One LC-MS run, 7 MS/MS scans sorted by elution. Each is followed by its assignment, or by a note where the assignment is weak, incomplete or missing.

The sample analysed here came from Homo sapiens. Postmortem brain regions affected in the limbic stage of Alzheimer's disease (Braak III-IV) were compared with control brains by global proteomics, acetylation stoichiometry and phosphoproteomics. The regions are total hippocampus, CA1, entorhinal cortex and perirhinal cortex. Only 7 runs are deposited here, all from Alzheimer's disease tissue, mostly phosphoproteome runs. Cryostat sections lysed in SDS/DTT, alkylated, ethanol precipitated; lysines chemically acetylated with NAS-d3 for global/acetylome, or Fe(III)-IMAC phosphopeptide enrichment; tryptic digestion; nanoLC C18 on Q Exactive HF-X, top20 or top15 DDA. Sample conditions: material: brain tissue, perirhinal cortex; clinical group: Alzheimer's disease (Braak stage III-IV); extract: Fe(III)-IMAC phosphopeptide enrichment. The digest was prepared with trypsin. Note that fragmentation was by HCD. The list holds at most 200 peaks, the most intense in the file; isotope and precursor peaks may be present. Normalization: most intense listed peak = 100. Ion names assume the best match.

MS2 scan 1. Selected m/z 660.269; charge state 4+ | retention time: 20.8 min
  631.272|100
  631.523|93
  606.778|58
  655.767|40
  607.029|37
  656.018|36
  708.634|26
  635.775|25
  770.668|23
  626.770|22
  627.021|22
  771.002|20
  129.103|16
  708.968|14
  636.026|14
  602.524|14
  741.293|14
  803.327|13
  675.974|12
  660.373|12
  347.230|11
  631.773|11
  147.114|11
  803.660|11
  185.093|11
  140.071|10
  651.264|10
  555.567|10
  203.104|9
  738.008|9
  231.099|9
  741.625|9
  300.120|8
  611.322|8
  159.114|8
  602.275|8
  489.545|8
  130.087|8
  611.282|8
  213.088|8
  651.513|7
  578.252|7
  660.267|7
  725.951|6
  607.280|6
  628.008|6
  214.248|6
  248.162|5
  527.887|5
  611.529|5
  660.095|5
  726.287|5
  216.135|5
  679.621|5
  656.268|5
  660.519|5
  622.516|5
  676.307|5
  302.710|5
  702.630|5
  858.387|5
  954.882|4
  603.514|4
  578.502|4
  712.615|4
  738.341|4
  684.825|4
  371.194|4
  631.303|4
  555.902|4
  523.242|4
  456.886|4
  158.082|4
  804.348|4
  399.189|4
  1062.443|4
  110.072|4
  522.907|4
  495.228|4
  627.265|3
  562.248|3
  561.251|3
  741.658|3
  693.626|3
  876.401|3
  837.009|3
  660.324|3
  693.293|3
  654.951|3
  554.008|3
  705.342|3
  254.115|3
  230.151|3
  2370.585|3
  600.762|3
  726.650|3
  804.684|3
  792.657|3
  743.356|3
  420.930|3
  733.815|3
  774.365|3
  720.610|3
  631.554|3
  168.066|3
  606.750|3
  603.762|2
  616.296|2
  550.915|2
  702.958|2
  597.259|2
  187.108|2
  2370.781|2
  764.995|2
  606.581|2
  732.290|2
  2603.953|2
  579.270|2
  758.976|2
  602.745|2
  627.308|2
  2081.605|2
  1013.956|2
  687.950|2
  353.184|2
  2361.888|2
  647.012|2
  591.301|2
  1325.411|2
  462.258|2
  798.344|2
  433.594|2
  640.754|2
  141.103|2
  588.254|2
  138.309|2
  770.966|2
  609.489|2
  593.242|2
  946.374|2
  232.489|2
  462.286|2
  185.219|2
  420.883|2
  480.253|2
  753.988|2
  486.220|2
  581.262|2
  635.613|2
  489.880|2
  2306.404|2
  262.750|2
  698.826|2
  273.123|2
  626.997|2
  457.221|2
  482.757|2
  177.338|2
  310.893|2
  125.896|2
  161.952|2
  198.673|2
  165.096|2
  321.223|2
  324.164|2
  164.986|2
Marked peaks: 147.114 y1 | 248.162 y2 | 347.230 y3 | 462.258 y4 | 591.301 y5 | 705.342 y6 | 600.762 y10++ | 733.815 y12++ | 489.545 y12+++ | 527.887 y13+++ | 741.293 y18+++ | 803.327 y20+++ | 602.745 y20++++ | 837.009 y21+++ | 628.008 y21++++ | 231.099 b2 | 876.401 b8 | 129.103 y1-H2O | 130.087 y1-NH3 | 230.151 y2-H2O | 774.365 y7-H3PO4 | 616.296 y11-H3PO4++ | 684.825 y12-H3PO4++ | 954.882 y16-H3PO4++ | 1062.443 y18-H3PO4++ | 213.088 b2-H2O | 300.120 b3-H2O | 399.189 b4-H2O | 486.220 b5-H2O | 743.356 b7-H2O | 858.387 b8-H2O | 203.104 a2 | 635.775 precursor-H3PO4++++ | 655.767 precursor-H2O++++ | 656.018 precursor-NH3++++ | 660.267 precursor++++ | 110.072 imm H | 489.880 y12+++ 13C | 636.026 precursor-H3PO4++++ 13C | 656.268 precursor-NH3++++ 13C | 660.519 precursor++++ 13C | 741.625 y18+++ 13C | 803.660 y20+++ 13C
Rank 1: ETSVSKEDT[+79.9663]DHEEKAS[+79.9663]NEDVTK, probability 0.95
PTMs: phosphorylation on T9 and phosphorylation on S16
Calculated mass: 2637.0368 Da
Protein match: PC4 and SFRS1-interacting protein (PSIP1, O75475)
Location: 114-135
Neutral mass: 2637.047 Da
Order taken from the database: S3-V4, S5-D8, H11-E12, E13-S16

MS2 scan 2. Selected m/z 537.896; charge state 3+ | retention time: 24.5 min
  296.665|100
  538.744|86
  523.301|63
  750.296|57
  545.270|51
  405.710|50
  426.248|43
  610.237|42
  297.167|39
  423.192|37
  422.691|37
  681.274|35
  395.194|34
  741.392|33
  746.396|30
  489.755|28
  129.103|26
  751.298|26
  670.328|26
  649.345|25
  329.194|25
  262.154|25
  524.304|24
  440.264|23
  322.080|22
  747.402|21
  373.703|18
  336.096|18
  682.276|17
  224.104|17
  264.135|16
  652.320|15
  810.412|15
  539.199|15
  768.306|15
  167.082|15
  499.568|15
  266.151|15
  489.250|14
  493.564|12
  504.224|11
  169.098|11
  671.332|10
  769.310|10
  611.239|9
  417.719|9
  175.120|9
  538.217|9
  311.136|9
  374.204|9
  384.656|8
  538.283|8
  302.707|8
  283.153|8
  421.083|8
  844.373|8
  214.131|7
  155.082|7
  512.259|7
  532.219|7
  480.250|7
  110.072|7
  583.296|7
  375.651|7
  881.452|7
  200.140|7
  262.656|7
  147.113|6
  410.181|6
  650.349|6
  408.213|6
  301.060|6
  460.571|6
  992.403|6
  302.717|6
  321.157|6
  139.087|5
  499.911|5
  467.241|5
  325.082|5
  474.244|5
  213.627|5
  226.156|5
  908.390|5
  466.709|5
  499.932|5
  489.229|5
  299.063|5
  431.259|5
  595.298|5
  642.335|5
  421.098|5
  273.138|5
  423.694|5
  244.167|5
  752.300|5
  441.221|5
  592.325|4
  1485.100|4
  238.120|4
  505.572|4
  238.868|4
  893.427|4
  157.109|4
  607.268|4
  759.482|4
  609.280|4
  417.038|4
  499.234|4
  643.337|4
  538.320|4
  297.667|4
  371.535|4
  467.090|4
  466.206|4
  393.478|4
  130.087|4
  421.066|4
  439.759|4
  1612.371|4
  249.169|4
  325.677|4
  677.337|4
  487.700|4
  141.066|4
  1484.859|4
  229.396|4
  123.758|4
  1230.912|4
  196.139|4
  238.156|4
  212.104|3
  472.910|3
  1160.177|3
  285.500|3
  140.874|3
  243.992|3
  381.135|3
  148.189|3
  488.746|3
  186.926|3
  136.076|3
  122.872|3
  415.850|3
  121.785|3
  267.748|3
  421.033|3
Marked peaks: 175.120 y1 | 329.194 y3 | 426.248 y4 | 213.627 y4++ | 523.301 y5 | 262.154 y5++ | 844.373 y8 | 422.691 y8++ | 466.206 y9++ | 214.131 b2 | 610.237 b6 | 681.274 b7 | 768.306 b8 | 384.656 b8++ | 157.109 y1-H2O | 592.325 y6-H3PO4 | 296.665 y6-H3PO4++ | 649.345 y7-H3PO4 | 746.396 y8-H3PO4 | 373.703 y8-H3PO4++ | 607.268 y13-H2O++ | 283.153 b3-H3PO4 | 441.221 b5-H3PO4 | 512.259 b6-H3PO4 | 583.296 b7-H3PO4 | 670.328 b8-H3PO4 | 750.296 b8-H2O | 375.651 b8-H2O++ | 532.219 precursor-NH3+++ | 155.082 int. PG | 322.080 int. PGS[+79.9663] | 262.656 y5++ 13C | 297.167 y6-H3PO4++ 13C | 297.667 y6-H3PO4++ 13C2 | 374.204 y8-H3PO4++ 13C | 423.192 y8++ 13C | 423.694 y8++ 13C2 | 524.304 y5 13C | 611.239 b6 13C | 650.349 y7-H3PO4 13C | 671.332 b8-H3PO4 13C | 682.276 b7 13C | 747.402 y8-H3PO4 13C | 751.298 b8-H2O 13C | 752.300 b8-H2O 13C2 | 769.310 b8 13C
Rank 1: RGS[+79.9663]SAAASPGS[+79.9663]PPPGR, probability 0.55 / RGSS[+79.9663]AAASPGS[+79.9663]PPPGR, probability 0.45
Same sequence; the site is what is uncertain.
Protein match: Serine/threonine-protein kinase 32C (STK32C, Q86UX6)
Location: 8-23
Neutral mass: 1610.666 Da

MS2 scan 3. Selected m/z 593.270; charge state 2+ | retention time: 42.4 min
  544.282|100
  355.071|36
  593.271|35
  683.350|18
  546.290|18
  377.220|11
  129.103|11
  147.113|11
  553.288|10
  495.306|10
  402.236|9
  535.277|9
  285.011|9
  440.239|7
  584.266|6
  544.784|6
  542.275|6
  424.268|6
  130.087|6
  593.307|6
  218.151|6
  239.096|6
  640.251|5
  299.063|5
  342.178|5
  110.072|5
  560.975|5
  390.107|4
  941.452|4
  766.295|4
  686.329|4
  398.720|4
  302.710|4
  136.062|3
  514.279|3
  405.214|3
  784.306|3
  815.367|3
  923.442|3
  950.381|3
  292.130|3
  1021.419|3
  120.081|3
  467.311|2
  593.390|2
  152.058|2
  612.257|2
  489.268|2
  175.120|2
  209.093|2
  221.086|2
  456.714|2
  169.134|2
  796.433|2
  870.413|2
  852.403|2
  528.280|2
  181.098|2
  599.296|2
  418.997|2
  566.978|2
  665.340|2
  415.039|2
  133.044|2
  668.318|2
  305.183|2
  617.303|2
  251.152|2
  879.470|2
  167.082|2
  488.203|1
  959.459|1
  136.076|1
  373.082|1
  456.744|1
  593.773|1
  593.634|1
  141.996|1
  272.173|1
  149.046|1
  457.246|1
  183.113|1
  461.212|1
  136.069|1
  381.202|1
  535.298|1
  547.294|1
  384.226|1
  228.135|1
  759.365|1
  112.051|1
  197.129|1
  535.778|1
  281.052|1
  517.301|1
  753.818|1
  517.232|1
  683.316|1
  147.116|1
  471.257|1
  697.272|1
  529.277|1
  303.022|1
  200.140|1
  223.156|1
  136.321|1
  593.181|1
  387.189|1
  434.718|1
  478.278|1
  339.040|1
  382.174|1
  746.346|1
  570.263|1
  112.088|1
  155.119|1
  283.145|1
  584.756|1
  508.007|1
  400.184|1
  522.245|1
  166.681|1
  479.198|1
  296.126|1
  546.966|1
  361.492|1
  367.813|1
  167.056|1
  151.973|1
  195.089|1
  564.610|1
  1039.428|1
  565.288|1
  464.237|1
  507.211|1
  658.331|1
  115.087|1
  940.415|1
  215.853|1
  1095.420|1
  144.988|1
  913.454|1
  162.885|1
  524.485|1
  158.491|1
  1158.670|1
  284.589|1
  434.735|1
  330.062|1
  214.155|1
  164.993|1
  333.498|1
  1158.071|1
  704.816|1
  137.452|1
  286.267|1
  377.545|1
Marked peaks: 147.113 y1 | 218.151 y2 | 305.183 y3 | 402.236 y4 | 489.268 y5 | 546.290 y6 | 683.350 y7 | 342.178 y7++ | 796.433 y8 | 398.720 y8++ | 209.093 b2 | 390.107 b3 | 640.251 b5 | 697.272 b6 | 784.306 b7 | 1039.428 b10 | 129.103 y1-H2O | 130.087 y1-NH3 | 200.140 y2-H2O | 384.226 y4-H2O | 471.257 y5-H2O | 528.280 y6-H2O | 665.340 y7-H2O | 879.470 y9-H3PO4 | 440.239 y9-H3PO4++ | 292.130 b3-H3PO4 | 373.082 b3-NH3 | 405.214 b4-H3PO4 | 542.275 b5-H3PO4 | 599.296 b6-H3PO4 | 686.329 b7-H3PO4 | 766.295 b7-H2O | 870.413 b9-H3PO4 | 950.381 b9-H2O | 941.452 b10-H3PO4 | 1021.419 b10-H2O | 181.098 a2 | 612.257 a5 | 544.282 precursor-H3PO4++ | 584.266 precursor-H2O++ | 584.756 precursor-NH3++ | 593.271 precursor++ | 195.089 int. HG | 223.156 int. LH-CO | 251.152 int. LH | 110.072 imm H | 544.784 precursor-H3PO4++ 13C | 547.294 y6 13C
Rank 1: [-17.0265]-QPT[+79.9663]LHGSPSAK, probability 0.99
PTMs: cyclisation to pyroglutamate on the N-terminus and phosphorylation on T3
Calculated mass: 1184.5227 Da
Protein match: Protein piccolo (PCLO, Q9Y6V0)
Location: 709-719
Neutral mass: 1184.525 Da
Order taken from the database: Q1-P2

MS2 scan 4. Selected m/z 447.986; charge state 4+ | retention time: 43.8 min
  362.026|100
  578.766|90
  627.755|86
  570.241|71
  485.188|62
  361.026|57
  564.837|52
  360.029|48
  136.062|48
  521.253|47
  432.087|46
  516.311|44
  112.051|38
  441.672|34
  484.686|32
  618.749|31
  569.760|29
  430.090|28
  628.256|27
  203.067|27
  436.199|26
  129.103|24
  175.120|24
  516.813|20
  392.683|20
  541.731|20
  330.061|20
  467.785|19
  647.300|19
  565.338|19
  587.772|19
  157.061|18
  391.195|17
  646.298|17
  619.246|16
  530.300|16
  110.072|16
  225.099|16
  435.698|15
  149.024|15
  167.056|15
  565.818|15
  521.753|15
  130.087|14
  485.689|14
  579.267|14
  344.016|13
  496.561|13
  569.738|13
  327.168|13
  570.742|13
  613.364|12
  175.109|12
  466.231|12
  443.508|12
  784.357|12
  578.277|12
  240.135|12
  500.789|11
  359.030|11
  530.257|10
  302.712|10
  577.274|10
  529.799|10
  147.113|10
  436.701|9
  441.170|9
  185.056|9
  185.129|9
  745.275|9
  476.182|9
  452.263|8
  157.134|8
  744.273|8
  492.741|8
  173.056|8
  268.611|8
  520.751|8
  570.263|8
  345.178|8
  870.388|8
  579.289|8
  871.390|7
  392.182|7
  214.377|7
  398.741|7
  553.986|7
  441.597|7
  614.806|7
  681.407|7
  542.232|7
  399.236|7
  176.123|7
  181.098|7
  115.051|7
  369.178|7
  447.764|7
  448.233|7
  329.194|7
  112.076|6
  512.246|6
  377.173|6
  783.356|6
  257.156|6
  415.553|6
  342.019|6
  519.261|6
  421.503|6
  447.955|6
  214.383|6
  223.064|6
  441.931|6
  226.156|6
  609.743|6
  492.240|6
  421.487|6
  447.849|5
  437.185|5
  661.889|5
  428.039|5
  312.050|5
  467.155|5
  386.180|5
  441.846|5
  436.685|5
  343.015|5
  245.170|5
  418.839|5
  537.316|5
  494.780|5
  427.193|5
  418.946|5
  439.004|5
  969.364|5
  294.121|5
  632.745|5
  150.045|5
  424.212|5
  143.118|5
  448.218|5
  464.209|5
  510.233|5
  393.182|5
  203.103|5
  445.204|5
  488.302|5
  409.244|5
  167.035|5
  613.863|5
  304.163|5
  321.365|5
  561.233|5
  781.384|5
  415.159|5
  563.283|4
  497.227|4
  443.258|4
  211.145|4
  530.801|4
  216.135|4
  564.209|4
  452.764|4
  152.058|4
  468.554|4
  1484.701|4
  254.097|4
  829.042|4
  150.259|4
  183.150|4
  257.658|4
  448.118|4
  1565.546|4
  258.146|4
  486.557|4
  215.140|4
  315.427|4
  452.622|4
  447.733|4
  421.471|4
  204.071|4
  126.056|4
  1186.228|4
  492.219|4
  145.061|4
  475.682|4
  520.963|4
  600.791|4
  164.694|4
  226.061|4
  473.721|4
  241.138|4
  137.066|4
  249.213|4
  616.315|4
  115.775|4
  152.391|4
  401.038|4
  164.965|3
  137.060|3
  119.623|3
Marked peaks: 147.113 y1 | 681.407 y6 | 467.785 y8++ | 516.311 y9++ | 564.837 y10++ | 613.364 y11++ | 409.244 y11+++ | 661.889 y12++ | 441.597 y12+++ | 467.155 b4 | 564.209 b5 | 129.103 y1-H2O | 130.087 y1-NH3 | 226.156 y2-H2O | 369.178 b4-H3PO4 | 466.231 b5-H3PO4 | 563.283 b6-H3PO4 | 441.931 y12+++ 13C | 516.813 y9++ 13C | 565.338 y10++ 13C | 613.863 y11++ 13C
Rank 1: STT[+79.9663]PPPPPPRPPSRPK, probability 0.60 / ST[+79.9663]TPPPPPPRPPSRPK, probability 0.15 / S[+79.9663]TTPPPPPPRPPSRPK, probability 0.15
Same sequence; the site is what is uncertain.
Protein match: SH3-containing GRB2-like protein 3-interacting protein 1 (SGIP1, Q9BQI5)
Location: 455-470
Neutral mass: 1787.915 Da

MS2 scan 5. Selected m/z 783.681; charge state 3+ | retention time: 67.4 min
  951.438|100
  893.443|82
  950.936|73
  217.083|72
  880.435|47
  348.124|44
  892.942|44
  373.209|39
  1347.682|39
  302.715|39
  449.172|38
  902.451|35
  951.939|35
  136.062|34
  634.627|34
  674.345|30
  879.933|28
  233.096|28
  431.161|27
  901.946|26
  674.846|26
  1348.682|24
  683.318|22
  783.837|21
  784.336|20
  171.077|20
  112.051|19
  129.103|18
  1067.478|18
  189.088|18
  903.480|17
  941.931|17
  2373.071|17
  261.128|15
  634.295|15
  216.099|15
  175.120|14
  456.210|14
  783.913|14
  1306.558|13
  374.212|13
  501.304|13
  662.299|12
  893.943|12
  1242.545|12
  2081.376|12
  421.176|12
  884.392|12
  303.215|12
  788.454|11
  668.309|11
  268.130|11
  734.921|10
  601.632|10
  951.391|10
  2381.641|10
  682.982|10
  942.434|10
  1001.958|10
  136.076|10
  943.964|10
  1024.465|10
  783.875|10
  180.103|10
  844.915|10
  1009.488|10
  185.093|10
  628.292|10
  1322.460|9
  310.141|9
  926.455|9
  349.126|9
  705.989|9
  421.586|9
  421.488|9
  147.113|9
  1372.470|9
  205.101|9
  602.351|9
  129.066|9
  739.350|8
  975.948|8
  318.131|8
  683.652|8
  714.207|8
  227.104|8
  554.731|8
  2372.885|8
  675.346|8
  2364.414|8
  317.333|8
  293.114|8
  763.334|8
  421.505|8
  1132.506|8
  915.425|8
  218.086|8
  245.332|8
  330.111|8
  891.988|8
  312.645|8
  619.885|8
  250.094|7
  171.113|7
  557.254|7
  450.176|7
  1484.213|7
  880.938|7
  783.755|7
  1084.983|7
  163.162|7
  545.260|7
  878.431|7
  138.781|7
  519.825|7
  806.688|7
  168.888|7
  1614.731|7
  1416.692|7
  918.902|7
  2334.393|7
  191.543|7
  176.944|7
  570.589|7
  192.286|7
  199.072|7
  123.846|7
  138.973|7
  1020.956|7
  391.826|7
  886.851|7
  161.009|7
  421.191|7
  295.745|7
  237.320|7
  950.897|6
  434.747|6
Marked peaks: 147.113 y1 | 373.209 y3 | 501.304 y4 | 602.351 y5 | 788.454 y7 | 903.480 y8 | 1347.682 y12 | 674.345 y12++ | 950.936 y17++ | 217.083 b2 | 348.124 b3 | 449.172 b4 | 129.103 y1-H2O | 901.946 y17-H3PO4++ | 941.931 y17-H2O++ | 199.072 b2-H2O | 330.111 b3-H2O | 431.161 b4-H2O | 189.088 a2 | 421.176 a4 | 136.076 imm Y | 218.086 b2 13C | 349.126 b3 13C | 374.212 y3 13C | 450.176 b4 13C | 674.846 y12++ 13C | 675.346 y12++ 13C2 | 902.451 y17-H3PO4++ 13C | 942.434 y17-H2O++ 13C | 951.438 y17++ 13C | 951.939 y17++ 13C2 | 1348.682 y12 13C
Rank 1: TDMTPSTTS[+79.9663]PPSYDSVTKPEK, probability 0.80 / TDMTPST[+79.9663]TSPPSYDSVTKPEK, probability 0.10 / TDMTPS[+79.9663]TTSPPSYDSVTKPEK, probability 0.10
Same sequence; the site is what is uncertain.
Protein match: Sodium channel protein type 2 subunit alpha (SCN2A, Q99250)
Location: 1963-1983
Neutral mass: 2348.021 Da

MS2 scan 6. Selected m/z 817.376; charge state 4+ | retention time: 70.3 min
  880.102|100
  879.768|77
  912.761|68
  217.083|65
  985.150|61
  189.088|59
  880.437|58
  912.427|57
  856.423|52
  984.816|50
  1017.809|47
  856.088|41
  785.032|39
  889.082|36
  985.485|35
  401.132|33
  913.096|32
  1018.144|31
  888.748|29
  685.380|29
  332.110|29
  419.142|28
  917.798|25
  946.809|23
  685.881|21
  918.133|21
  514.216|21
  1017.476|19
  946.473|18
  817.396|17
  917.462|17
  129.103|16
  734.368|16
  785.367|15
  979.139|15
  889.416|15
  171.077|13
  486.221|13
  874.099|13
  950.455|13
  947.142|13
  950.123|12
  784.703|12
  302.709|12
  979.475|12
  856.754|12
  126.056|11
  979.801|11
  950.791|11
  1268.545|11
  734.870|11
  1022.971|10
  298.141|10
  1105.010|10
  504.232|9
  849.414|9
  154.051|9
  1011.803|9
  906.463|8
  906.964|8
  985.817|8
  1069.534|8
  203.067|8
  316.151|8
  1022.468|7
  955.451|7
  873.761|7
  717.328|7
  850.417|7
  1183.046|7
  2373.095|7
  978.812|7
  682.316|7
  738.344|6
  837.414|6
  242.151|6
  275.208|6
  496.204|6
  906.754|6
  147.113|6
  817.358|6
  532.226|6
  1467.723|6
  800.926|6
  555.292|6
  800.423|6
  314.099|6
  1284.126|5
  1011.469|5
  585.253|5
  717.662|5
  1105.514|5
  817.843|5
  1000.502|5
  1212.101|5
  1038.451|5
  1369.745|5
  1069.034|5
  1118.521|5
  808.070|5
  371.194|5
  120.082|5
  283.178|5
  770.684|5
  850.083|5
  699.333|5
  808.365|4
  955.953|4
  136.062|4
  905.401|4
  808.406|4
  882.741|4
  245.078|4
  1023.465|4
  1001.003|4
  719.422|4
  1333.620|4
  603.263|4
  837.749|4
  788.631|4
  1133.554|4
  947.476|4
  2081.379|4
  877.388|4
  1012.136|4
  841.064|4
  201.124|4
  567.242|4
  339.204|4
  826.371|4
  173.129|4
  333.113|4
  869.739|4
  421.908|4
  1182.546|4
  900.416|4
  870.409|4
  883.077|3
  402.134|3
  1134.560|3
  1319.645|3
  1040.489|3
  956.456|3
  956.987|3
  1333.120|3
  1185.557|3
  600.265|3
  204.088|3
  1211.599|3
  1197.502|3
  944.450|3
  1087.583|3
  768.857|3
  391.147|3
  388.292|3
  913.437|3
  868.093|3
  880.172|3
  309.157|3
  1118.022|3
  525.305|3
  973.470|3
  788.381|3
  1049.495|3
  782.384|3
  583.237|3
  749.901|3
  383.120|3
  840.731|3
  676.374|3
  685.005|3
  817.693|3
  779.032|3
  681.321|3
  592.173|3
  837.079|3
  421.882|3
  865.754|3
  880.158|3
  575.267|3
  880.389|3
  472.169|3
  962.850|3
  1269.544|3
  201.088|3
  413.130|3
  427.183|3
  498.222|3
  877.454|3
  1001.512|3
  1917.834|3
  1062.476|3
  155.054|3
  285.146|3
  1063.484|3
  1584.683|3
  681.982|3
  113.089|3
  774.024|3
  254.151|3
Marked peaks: 147.113 y1 | 275.208 y2 | 388.292 y3 | 555.292 y4 | 1185.557 y9 | 1467.723 y12 | 734.368 y12++ | 849.414 y14++ | 955.451 y16++ | 1049.495 y18++ | 1118.022 y19++ | 1182.546 y20++ | 840.731 y22+++ | 869.739 y23+++ | 888.748 y24+++ | 912.427 y25+++ | 950.123 y26+++ | 979.139 y27+++ | 1017.476 y28+++ | 217.083 b2 | 332.110 b3 | 419.142 b4 | 532.226 b5 | 603.263 b6 | 129.103 y1-H2O | 1087.583 y9-H3PO4 | 1369.745 y12-H3PO4 | 685.380 y12-H3PO4++ | 749.901 y13-H3PO4++ | 800.423 y14-H3PO4++ | 906.463 y16-H3PO4++ | 956.987 y17-H3PO4++ | 1000.502 y18-H3PO4++ | 1040.489 y18-H2O++ | 1069.034 y19-H3PO4++ | 1133.554 y20-H3PO4++ | 1211.599 y22-H3PO4++ | 314.099 b3-H2O | 401.132 b4-H2O | 514.216 b5-H2O | 189.088 a2 | 391.147 a4 | 504.232 a5 | 575.267 a6 | 173.129 int. SI-CO | 201.124 int. SI | 203.067 int. DS | 242.151 int. IAG | 245.078 int. ED | 283.178 int. PGK | 298.141 int. DSI-H2O | 316.151 int. DSI | 333.113 b3 13C | 402.134 b4-H2O 13C | 685.881 y12-H3PO4++ 13C | 734.870 y12++ 13C | 800.926 y14-H3PO4++ 13C | 841.064 y22+++ 13C | 889.082 y24+++ 13C | 889.416 y24+++ 13C2 | 906.964 y16-H3PO4++ 13C | 912.761 y25+++ 13C | 913.096 y25+++ 13C2 | 913.437 y25+++ 13C3 | 950.455 y26+++ 13C | 950.791 y26+++ 13C2 | 955.953 y16++ 13C | 956.456 y16++ 13C2 | 979.475 y27+++ 13C | 979.801 y27+++ 13C2 | 1001.003 y18-H3PO4++ 13C | 1001.512 y18-H3PO4++ 13C2 | 1017.809 y28+++ 13C | 1018.144 y28+++ 13C2 | 1069.534 y19-H3PO4++ 13C | 1118.521 y19++ 13C | 1183.046 y20++ 13C | 1212.101 y22-H3PO4++ 13C
Rank 1: SEDSIAGSGVEHSTPDTEPGKEESWVS[+79.9663]IKK, probability 0.90 / SEDSIAGSGVEHSTPDTEPGKEES[+79.9663]WVSIKK, probability 0.10
Same sequence; the site is what is uncertain.
PTMs: phosphorylation on S27
Calculated mass: 3265.4664 Da
Protein match: A-kinase anchor protein 12 (AKAP12, Q02952)
Location: 780-809
Neutral mass: 3265.475 Da
Order taken from the database: S1-E2, G9-V10, S13-T14, P15-D16, T17-E18, P19-K21, E22-V26

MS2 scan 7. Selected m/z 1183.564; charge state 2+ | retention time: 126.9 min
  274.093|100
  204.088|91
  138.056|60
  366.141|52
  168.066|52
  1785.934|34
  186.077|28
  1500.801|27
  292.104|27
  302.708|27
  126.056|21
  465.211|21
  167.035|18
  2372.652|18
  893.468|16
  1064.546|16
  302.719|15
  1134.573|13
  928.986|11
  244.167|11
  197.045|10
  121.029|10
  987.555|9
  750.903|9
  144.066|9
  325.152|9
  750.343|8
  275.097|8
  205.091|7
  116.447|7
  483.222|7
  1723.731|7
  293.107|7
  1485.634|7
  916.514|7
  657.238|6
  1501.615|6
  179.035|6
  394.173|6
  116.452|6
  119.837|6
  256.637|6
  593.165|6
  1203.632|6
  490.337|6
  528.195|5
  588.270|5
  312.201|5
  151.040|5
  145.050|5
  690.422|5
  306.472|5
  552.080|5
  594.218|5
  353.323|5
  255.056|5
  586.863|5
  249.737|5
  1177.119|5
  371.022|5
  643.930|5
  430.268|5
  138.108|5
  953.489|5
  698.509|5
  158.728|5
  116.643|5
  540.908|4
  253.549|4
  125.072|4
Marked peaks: 244.167 y2 | 430.268 y4 | 690.422 y6 | 916.514 y8 | 987.555 y9 | 1203.632 y11 | 1500.801 y14 | 750.903 y14++ | 1785.934 y17 | 893.468 y17++ | 928.986 y18++ | 1064.546 y21++ | 325.152 b4-H3PO4 | 483.222 b6-H3PO4 | 1134.573 precursor-H3PO4++
Rank 1: S[+79.9663]APSSAPSTPLSTDAPEFLSVPK, probability 0.98
PTMs: phosphorylation on S1
Calculated mass: 2365.1090 Da
Protein match: Cytoplasmic phosphatidylinositol transfer protein 1 (PITPNC1, Q9UKF7)
Location: 270-292
Neutral mass: 2365.113 Da
Order taken from the database: S1-A2, P3-S5, P7-T9, P10-S12, T13-D14, P16-E17, F18-L19, S20-V21, P22-K23